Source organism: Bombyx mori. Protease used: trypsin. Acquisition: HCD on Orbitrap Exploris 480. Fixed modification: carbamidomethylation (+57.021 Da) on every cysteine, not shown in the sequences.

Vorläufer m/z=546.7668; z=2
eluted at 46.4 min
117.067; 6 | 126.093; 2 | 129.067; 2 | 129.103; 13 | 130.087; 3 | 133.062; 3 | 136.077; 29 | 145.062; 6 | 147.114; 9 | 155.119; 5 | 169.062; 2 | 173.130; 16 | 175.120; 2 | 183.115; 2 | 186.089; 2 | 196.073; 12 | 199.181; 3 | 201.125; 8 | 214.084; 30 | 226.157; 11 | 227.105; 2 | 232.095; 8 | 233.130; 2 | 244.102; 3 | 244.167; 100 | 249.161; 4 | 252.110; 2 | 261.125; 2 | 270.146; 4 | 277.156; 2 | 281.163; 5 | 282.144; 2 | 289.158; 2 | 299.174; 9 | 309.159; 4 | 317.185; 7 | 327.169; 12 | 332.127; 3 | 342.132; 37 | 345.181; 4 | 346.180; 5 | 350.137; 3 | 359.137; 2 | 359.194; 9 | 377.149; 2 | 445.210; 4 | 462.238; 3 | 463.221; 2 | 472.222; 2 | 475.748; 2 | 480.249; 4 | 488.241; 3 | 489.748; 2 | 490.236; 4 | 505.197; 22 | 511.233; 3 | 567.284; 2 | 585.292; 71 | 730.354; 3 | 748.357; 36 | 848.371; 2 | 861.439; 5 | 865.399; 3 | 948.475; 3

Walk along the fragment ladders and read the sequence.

Precursor at m/z 546.7668 and 2+, hence neutral mass 1091.519 Da.

In the y series, reading runs from the C-terminus and begins at water plus a proton (19.018):
y1 147.114: +128.096 = K
y2 244.167: +97.053 = P
y3 359.194: +115.027 = D
y4 488.241: +129.047 = E
y5 585.292: +97.051 = P
y6 748.357: +163.065 = Y
y7 861.439: +113.082 = L/I
y8 948.475: +87.036 = S
The last y ion falls 144.05 short of MH+, which corresponds to a gap that may be G + S (this step gives no order)

Start at 1.007 (a proton) and follow the b series from the N-terminus:
b2 145.062: +144.055 = a gap that may be G + S (this step gives no order)
b3 232.095: +87.033 = S
b4 345.181: +113.086 = L/I

Putting the steps together: [144.055 Da]SLYPEDPK. This is not a full sequence. Leu and Ile weigh the same, so both are written L.

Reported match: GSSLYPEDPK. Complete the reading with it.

The gap of 144.055 is GS, calculated 144.053.
Total: 1091.514 Da calculated, 1091.519 Da from the precursor.

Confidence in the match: 0.99
Ion assignments: 244.167 (y2), 585.292 (y5), 342.132 (internal PED), 748.357 (y6), 214.084 (b3-H2O), 136.077 (immonium Y), 505.197 (internal YPED), 173.130 (internal SL-CO), 129.103 (y1-H2O), 327.169 (b4-H2O), 226.157 (y2-H2O), 147.114 (y1), 359.194 (y3), 201.125 (internal SL), 232.095 (b3), 317.185 (a4), 145.062 (b2), 117.067 (a2), 861.439 (y7), 249.161 (internal LY-CO), 345.181 (b4), 490.236 (b5-H2O), 948.475 (y8), 488.241 (y4), 130.087 (y1-NH3), 227.105 (internal PE), 567.284 (y5-H2O), 261.125 (internal YP), 233.130 (internal YP-CO), 277.156 (internal LY), 183.115 (internal SL-H2O)